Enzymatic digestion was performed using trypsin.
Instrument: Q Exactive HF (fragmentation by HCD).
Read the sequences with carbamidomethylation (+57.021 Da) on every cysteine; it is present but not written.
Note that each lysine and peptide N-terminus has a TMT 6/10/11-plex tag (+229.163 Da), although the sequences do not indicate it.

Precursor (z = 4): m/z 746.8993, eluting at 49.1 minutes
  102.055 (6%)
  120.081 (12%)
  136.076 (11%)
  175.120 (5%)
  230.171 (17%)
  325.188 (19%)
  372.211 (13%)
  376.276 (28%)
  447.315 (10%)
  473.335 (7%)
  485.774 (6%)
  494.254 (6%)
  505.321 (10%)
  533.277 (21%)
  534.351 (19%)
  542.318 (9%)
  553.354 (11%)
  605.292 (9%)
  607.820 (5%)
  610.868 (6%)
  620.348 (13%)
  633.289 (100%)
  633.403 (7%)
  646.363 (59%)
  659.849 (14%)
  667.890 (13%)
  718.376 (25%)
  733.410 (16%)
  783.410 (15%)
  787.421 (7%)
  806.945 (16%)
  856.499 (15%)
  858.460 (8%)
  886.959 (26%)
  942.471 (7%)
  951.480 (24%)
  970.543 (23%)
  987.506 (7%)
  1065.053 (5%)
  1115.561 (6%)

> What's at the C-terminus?
Lysine [K].

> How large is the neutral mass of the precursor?
M = (m/z − 1.00728) × 4 = 2983.568 Da.

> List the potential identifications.
STDLPLNIECFMNDKDVSAK (99%)

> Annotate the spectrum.
376.276 -> y1 | 447.315 -> y2 | 534.351 -> y3 | 553.354 -> y6++ | 610.868 -> y7++ | 667.890 -> y8++ | 733.410 -> y9++ | 806.945 -> y10++ | 886.959 -> y11++ | 951.480 -> y12++ | 1065.053 -> y14++ | 533.277 -> b3 | 646.363 -> b4 | 856.499 -> b6 | 970.543 -> b7 | 942.471 -> y12-H2O++ | 325.188 -> PLN internal | 718.376 -> MNDK internal | 102.055 -> imm(E) | 120.081 -> imm(F) | 230.171 -> whole tag

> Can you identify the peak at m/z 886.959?
m/z 886.959 is due to y11++, that is, the last 11 residues (CFMNDKDVSAK), charge 2+.